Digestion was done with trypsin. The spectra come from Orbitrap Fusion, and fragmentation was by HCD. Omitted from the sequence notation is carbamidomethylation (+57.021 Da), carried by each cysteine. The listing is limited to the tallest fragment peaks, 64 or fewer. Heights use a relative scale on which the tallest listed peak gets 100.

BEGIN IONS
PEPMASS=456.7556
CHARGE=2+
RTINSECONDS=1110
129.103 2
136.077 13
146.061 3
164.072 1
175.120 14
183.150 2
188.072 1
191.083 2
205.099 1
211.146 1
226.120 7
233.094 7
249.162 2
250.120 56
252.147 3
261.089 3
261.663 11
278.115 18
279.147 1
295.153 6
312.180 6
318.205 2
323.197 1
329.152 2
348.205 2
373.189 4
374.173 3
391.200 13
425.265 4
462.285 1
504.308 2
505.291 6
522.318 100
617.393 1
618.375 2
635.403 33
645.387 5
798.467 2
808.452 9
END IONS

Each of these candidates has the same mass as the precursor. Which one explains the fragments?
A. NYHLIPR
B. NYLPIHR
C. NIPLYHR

Best fit: B
Match counts for b and y ions: 5 for A, 10 for B and 3 for C.

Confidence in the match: high, 99%
Annotated peaks: 136.077 -> imm(Y), 175.120 -> y1, 183.150 -> LP-CO internal, 211.146 -> LP internal, 250.120 -> a2, 261.089 -> b2-NH3, 261.663 -> y4++, 278.115 -> b2, 295.153 -> y2-NH3, 312.180 -> y2, 318.205 -> y5++, 348.205 -> PIH internal, 373.189 -> b3-H2O, 374.173 -> b3-NH3, 391.200 -> b3, 425.265 -> y3, 504.308 -> y4-H2O, 505.291 -> y4-NH3, 522.318 -> y4, 618.375 -> y5-NH3, 635.403 -> y5, 798.467 -> y6